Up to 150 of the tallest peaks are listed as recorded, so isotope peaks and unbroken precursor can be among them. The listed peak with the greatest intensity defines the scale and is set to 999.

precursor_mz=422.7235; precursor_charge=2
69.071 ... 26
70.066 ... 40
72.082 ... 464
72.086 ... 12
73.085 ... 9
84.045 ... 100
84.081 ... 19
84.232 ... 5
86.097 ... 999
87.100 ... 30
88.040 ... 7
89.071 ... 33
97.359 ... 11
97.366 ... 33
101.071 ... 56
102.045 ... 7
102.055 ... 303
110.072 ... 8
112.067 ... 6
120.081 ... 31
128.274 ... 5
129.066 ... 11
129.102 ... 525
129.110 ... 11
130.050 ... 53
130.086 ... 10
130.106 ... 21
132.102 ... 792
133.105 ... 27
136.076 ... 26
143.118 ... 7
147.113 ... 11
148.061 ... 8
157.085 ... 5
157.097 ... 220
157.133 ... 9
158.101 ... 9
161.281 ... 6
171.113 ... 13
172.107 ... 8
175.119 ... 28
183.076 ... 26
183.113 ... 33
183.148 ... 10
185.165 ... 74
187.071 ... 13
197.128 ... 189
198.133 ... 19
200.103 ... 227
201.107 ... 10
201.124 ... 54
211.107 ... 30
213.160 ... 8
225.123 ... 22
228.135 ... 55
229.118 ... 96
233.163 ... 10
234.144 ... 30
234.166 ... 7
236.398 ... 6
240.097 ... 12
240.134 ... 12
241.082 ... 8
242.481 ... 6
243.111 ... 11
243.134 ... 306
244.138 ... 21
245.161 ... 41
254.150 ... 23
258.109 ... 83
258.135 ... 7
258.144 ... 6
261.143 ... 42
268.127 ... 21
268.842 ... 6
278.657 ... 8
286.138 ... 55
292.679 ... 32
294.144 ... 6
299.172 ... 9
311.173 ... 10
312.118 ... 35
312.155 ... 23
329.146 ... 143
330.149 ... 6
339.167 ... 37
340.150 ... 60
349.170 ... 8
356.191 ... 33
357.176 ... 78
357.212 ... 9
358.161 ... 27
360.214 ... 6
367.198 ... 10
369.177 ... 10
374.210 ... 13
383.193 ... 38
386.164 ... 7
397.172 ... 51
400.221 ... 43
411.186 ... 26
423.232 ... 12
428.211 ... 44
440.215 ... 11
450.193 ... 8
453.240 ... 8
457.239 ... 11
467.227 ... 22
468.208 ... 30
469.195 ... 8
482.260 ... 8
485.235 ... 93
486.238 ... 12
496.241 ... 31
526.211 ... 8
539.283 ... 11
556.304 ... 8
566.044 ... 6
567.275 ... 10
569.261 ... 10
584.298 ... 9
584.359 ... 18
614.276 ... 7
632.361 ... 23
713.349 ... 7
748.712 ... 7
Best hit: GVAQEVEI - 99%
Mods: none | Explained intensity: 76% | Backbone bonds with an ion: 6 of 7 | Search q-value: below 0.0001 | Protein match: Iminosuccinate reductase (bhcD, A1B8Z0)
Peak labels: immonium V (72.082), immonium V isotope (73.085), immonium E-H2O (84.045), immonium L/I (86.097), immonium L/I isotope (87.100), immonium Q (101.071), immonium E (102.055), a2 (129.102), y1 (132.102), y1 isotope (133.105), int. VA-CO (143.118), b2 (157.097), b2 isotope (158.101), int. VA (171.113), int. AQ-CO (172.107), int. AQ (200.103), int. AQ isotope (201.107), int. EV-CO (201.124), int. EV-H2O (211.107), b3 (228.135), int. EV (229.118), int. QE-H2O (240.097), y2-H2O (243.134), y2-H2O isotope (244.138), int. QE (258.109), y2 (261.143), int. VAQ (299.172), int. AQE (329.146), int. AQE isotope (330.149), b4-NH3 (339.167), int. EVE-H2O (340.150), b4 (356.191), int. QEV (357.176), int. EVE (358.161), y3 (360.214), int. VAQE (428.211), a5 (457.239), b5-H2O (467.227), b5-NH3 (468.208), b5 (485.235), b5 isotope (486.238), a6 (556.304), b6-NH3 (567.275), b6 (584.298), b7 (713.349)

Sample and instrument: Taxonomy: Paracoccus denitrificans SD1. Conditions of this sample: material: cells. Peptides were produced with trypsin as the protease. MS2 spectra: HCD, acquired on Orbitrap Exploris 480.